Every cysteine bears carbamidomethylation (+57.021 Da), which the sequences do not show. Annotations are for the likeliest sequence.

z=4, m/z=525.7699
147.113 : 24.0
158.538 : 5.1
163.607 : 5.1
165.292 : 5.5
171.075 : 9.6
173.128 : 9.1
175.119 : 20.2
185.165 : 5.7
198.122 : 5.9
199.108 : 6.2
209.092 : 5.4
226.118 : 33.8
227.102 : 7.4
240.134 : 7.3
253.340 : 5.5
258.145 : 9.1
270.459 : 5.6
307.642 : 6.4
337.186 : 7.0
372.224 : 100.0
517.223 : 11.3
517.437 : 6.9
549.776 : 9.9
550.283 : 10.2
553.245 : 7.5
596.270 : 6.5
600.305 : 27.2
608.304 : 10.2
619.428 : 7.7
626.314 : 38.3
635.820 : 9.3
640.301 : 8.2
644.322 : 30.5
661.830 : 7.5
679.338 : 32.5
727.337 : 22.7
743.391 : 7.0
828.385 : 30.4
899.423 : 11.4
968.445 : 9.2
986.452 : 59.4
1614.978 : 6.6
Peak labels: 147.113 = y1; 372.224 = y3; 549.776 = y10^2; 600.305 = y11^2; 635.820 = y12^2; 679.338 = y13^2; 644.322 = b6; 743.391 = b7; 258.145 = y2-17; 626.314 = b6-18; 198.122 = int PQ-28; 199.108 = int EP-28; 209.092 = int EP-18; 226.118 = int PQ; 227.102 = int EP; 550.283 = y10^2 13C
Proposed peptides:
1. KTEPSTVSATSAARPEDPQK (90%)
PTMs: none; Chemical formula: C87H146N26O34; Intensity explained: 55%; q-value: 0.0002; Precursor neutral mass: 2099.050 Da

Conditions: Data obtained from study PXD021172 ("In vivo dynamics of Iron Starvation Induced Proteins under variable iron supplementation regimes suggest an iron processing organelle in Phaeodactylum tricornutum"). Sample source (organism): Phaeodactylum tricornutum. The enzyme used for digestion was trypsin. Measurements were performed with Q Exactive Plus as the instrument.